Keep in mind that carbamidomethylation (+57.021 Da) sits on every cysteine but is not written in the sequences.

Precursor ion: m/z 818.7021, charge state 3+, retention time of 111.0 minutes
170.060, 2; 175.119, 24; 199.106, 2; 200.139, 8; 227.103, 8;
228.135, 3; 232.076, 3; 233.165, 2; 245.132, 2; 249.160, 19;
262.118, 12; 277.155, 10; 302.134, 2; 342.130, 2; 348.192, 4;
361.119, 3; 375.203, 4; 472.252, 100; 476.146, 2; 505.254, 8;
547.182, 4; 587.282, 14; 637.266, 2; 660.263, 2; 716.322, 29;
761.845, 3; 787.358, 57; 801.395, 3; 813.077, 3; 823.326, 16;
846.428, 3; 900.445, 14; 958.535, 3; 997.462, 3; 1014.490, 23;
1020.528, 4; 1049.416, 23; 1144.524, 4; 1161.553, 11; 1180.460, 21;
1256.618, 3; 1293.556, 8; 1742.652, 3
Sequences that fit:
* YIACEADPEMLFNLAEDPAER (prob. 0.99)
Modifications: only the fixed ones | Chemical formula: C106H160N26O37S2 | Calculated monoisotopic mass: 2453.0879 Da | Precursor error: -1.4 ppm | Matched intensity: 91% | Bond coverage: 15 of 20 | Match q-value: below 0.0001 | Source protein: Sulfatase (Pden_2286, A1B4D3) | Position in protein: 391-411 | Species: Paracoccus denitrificans | Precursor neutral mass: 2453.084 Da | Order not shown by the fragments: Y1-I2, C4-E5, A6-D7, P8-E9, A19-E20
Peak labels: 175.119 -> y1; 200.139 -> internal NL-CO; 227.103 -> internal PE; 228.135 -> internal NL; 232.076 -> internal AC; 245.132 -> internal ML; 249.160 -> a2; 262.118 -> internal FN; 277.155 -> b2; 342.130 -> internal DPE; 348.192 -> b3; 361.119 -> internal ACE; 375.203 -> y3; 472.252 -> y4; 476.146 -> internal CEAD; 587.282 -> y5; 637.266 -> b5; 716.322 -> y6; 787.358 -> y7; 823.326 -> b7; 900.445 -> y8; 997.462 -> y9-NH3; 1014.490 -> y9; 1049.416 -> b9; 1144.524 -> y10-NH3; 1161.553 -> y10; 1180.460 -> b10; 1256.618 -> y11-H2O; 1293.556 -> b11

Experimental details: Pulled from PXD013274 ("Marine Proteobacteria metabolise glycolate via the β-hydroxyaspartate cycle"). The analysed material came from Paracoccus denitrificans PD1222. The study asks how marine Proteobacteria assimilate glyoxylate derived from glycolate, and proposes the β-hydroxyaspartate cycle. The proteome of Paracoccus denitrificans grown on glycolate was compared with growth on succinate, with four replicate cultures per carbon source. The sample: strain: PD1222; material: cells; time: mid-exponential phase; extract: SDS lysate, tryptic peptides (SP3). Cleavage enzyme: trypsin. These spectra were measured on Q Exactive.